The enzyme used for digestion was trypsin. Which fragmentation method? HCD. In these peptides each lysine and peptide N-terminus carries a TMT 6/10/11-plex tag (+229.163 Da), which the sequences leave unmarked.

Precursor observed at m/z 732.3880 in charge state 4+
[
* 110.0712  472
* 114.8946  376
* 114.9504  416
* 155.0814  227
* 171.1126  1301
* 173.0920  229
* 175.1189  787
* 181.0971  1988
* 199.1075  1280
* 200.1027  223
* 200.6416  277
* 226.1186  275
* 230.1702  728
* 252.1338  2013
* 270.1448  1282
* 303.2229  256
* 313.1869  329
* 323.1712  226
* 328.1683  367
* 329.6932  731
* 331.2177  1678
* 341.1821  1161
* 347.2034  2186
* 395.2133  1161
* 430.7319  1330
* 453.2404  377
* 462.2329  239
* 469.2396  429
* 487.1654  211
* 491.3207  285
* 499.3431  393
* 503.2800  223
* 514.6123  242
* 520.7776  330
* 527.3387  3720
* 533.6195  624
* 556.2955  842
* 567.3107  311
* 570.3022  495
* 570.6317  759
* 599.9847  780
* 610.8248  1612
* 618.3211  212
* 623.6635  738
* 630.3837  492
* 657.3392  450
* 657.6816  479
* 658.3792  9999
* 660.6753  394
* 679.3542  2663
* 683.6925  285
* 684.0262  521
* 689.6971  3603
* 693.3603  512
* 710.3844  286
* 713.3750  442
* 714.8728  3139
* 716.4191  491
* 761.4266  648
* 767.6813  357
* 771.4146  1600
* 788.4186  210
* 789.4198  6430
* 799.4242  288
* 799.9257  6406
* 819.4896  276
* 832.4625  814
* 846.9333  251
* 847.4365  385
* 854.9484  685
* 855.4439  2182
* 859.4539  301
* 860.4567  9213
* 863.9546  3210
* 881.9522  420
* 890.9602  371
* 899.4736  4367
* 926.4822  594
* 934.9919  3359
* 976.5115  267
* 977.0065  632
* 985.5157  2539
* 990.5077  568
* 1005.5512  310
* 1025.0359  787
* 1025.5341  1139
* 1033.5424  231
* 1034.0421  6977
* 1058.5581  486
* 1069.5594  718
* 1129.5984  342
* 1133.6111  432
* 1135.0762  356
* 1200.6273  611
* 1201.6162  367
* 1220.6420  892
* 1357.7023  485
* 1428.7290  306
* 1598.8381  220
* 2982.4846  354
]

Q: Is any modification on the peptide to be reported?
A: No, none to report.

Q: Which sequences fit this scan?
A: TPVMMAPTAAQGLAHSQGEKDTAR
How sure: 99%

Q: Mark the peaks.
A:
175.1189: y1
347.2034: y3
462.2329: y4
819.4896: y5
1005.5512: y7
503.2800: y7²⁺
1133.6111: y8
567.3107: y8²⁺
1220.6420: y9
610.8248: y9²⁺
1357.7023: y10
679.3542: y10²⁺
453.2404: y10³⁺
1428.7290: y11
714.8728: y11²⁺
771.4146: y12²⁺
514.6123: y12³⁺
1598.8381: y13
799.9257: y13²⁺
533.6195: y13³⁺
863.9546: y14²⁺
899.4736: y15²⁺
599.9847: y15³⁺
934.9919: y16²⁺
623.6635: y16³⁺
985.5157: y17²⁺
1034.0421: y18²⁺
689.6971: y18³⁺
1069.5594: y19²⁺
713.3750: y19³⁺
1135.0762: y20²⁺
331.2177: b1
527.3387: b3
658.3792: b4
789.4198: b5
860.4567: b6
1058.5581: b8
1129.5984: b9
1200.6273: b10
854.9484: y14-H2O²⁺
855.4439: y14-NH3²⁺
890.9602: y15-NH3²⁺
926.4822: y16-NH3²⁺
976.5115: y17-H2O²⁺
977.0065: y17-NH3²⁺
1025.0359: y18-H2O²⁺
1025.5341: y18-NH3²⁺
303.2229: a1
499.3431: a3
630.3837: a4
761.4266: a5
832.4625: a6
155.0814: int(TA-H2O)
171.1126: int(GL)
173.0920: int(TA)
181.0971: int(PT-H2O)
199.1075: int(PT)
200.1027: int(AQ)
252.1338: int(APT-H2O)
270.1448: int(APT)
328.1683: int(PVM)
341.1821: int(APTA)
469.2396: int(PTAAQ)
110.0712: immonium H
230.1702: whole tag